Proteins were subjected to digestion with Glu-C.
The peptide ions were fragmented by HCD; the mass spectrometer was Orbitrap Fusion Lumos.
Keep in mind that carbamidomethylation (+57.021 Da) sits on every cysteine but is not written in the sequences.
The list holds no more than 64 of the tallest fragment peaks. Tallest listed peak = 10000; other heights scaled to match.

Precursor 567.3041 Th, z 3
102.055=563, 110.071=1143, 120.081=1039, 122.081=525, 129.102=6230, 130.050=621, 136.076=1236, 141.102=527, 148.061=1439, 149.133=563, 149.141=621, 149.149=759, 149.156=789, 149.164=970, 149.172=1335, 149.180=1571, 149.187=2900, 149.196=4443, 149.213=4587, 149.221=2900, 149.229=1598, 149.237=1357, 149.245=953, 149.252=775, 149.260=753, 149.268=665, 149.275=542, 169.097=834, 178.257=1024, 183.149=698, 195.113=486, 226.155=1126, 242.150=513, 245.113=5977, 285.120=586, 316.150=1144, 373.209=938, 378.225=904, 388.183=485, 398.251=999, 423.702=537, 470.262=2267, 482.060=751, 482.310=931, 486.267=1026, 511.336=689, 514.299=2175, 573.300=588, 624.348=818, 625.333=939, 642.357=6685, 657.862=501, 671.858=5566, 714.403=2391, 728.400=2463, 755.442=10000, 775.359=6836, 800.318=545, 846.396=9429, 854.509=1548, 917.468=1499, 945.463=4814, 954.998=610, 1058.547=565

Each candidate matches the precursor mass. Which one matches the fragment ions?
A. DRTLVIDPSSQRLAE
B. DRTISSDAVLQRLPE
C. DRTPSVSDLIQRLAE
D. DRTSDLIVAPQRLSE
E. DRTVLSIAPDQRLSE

It's B: DRTISSDAVLQRLPE.

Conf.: 0.99
Peaks accounted for: 148.061 y1 | 245.113 y2 | 514.299 y4 | 642.357 y5 | 755.442 y6 | 378.225 y6²⁺ | 854.509 y7 | 486.267 b4 | 573.300 b5 | 775.359 b7 | 388.183 b7²⁺ | 846.396 b8 | 423.702 b8²⁺ | 945.463 b9 | 1058.547 b10 | 671.858 b12²⁺ | 728.400 b13²⁺ | 130.050 y1-H2O | 624.348 y5-H2O | 625.333 y5-NH3 | 917.468 a9 | 242.150 int(LQ) | 398.251 int(LQR) | 511.336 int(LQRL) | 102.055 imm(E)